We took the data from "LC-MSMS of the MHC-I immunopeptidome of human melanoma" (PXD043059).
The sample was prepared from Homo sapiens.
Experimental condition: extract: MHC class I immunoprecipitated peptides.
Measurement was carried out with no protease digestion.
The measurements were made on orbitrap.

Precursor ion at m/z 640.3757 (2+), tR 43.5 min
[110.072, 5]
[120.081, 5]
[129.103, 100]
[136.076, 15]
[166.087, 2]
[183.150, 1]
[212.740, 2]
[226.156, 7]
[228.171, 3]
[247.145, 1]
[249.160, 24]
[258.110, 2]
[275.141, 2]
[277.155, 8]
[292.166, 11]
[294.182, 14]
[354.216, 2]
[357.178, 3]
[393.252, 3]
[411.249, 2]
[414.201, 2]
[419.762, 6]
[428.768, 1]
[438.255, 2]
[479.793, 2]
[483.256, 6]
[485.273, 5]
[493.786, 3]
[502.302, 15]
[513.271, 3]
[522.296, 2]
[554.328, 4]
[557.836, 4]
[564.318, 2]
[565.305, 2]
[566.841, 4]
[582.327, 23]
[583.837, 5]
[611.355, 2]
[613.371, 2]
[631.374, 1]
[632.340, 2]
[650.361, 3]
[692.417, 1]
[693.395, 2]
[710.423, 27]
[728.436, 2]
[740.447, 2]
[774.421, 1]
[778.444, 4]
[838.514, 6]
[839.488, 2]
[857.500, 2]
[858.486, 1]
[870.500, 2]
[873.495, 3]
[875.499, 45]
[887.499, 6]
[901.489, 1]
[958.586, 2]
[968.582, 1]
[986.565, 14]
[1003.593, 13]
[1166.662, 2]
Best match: LYKPKQEVKF
Assignment confidence: 99%
Modifications: none
Calculated mass: 1278.7336 Da
Error: +2.5 ppm
Explained intensity: 64%
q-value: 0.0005
Taxon: Homo sapiens
Matched peaks: {"immonium F": 120.081, "immonium Y": 136.076, "y1": 166.087, "internal KP": 226.156, "internal VK": 228.171, "a2": 249.160, "internal QE": 258.110, "b2": 277.155, "internal YK": 292.166, "y2": 294.182, "internal PKQ": 354.216, "internal QEV": 357.178, "y3": 393.252, "y7^2": 438.255, "internal PKQE": 483.256, "b4-17": 485.273, "b8^2": 493.786, "b4": 502.302, "y4": 522.296, "b9^2": 557.836, "internal PKQEV": 582.327, "y9^2": 583.837, "b5-17": 613.371, "p-18^2": 631.374, "y5-18": 632.340, "y5": 650.361, "internal PKQEVK": 710.423, "b6-18": 740.447, "y6": 778.444, "y7-18": 857.500, "y7-17": 858.486, "y7": 875.499, "b7": 887.499, "b8": 986.565, "y8": 1003.593, "y9": 1166.662}